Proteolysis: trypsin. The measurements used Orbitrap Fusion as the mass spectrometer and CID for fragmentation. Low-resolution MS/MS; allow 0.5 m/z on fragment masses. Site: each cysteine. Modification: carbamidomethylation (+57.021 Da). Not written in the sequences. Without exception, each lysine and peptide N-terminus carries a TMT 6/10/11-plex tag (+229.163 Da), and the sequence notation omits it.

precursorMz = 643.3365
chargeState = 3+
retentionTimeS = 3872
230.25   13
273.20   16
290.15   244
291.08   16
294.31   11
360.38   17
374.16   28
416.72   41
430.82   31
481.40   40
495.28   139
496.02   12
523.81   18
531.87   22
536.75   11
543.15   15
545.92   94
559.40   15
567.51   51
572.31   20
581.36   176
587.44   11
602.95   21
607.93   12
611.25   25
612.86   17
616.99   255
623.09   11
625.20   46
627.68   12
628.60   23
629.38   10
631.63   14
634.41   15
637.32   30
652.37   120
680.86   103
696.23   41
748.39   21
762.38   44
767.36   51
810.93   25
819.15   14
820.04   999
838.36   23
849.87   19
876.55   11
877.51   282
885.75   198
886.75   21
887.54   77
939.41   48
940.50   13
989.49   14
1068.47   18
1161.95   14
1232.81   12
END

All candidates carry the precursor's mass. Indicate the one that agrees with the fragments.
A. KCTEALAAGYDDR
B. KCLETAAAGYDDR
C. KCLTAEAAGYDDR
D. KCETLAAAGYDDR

Answer: B, KCLETAAAGYDDR.

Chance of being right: 0.99
What each peak is: b11++ = 820.04, b12++ = 877.51, b7++ = 616.99, y2 = 290.15, b6++ = 581.36, b4++ = 495.28, b8++ = 652.37, b9++ = 680.86, b5++ = 545.92, y7 = 767.36, y9 = 939.41, y5 = 625.20, b10++ = 762.38, y6 = 696.23, b3++ = 430.82, precursor-H2O+++ = 637.32, b2++ = 374.16, b11-H2O++ = 810.93, y8 = 838.36, y10 = 1068.47, y9 isotope = 940.50